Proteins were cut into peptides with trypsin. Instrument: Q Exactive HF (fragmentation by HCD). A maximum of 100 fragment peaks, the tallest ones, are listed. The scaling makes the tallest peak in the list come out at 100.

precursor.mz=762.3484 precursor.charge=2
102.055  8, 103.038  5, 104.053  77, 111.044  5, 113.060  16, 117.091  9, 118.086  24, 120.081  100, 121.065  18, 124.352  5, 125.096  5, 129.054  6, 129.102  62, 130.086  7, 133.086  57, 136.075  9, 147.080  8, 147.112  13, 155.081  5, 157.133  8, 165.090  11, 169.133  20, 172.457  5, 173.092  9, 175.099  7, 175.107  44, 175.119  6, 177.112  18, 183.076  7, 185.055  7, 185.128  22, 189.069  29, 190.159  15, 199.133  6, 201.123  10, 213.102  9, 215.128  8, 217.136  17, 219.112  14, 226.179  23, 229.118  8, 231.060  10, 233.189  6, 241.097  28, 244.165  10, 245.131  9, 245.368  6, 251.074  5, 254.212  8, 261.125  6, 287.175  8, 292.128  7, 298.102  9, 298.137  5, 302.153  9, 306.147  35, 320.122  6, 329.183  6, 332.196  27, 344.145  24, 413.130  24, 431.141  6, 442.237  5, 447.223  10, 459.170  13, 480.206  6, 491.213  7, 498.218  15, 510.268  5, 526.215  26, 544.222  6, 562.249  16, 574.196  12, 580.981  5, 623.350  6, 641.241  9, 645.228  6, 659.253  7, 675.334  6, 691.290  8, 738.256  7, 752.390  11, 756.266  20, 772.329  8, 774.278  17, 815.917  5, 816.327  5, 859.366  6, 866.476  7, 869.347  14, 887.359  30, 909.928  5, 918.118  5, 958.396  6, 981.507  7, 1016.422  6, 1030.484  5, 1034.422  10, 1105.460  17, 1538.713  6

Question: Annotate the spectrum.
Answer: 118.086 is y1 +V; 175.107 is y2 +G; 306.147 is y3 +M; 431.141 is b4; 544.222 is b5 +I; 659.253 is b6 +D; 774.278 is b7 +D; 887.359 is b8 +I; 1034.422 is b9 +F; 1105.460 is b10 +A; 183.076 is b2-H2O; 298.102 is b3-H2O; 413.130 is b4-H2O; 526.215 is b5-H2O; 641.241 is b6-H2O; 756.266 is b7-H2O; 869.347 is b8-H2O; 1016.422 is b9-H2O; 102.055 is a1; 173.092 is a2; 859.366 is a8; 302.153 is int(LMG); 332.196 is int(IFA); 344.145 is int(DDI); 447.223 is int(DIFA); 459.170 is int(DDID); 491.213 is int(DDIF); 104.053 is immonium M; 120.081 is immonium F

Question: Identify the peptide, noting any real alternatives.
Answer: EADDIDDIFALMGV (confident, 99%)

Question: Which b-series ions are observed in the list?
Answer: b4, b5, b6, b7, b8, b9 and b10.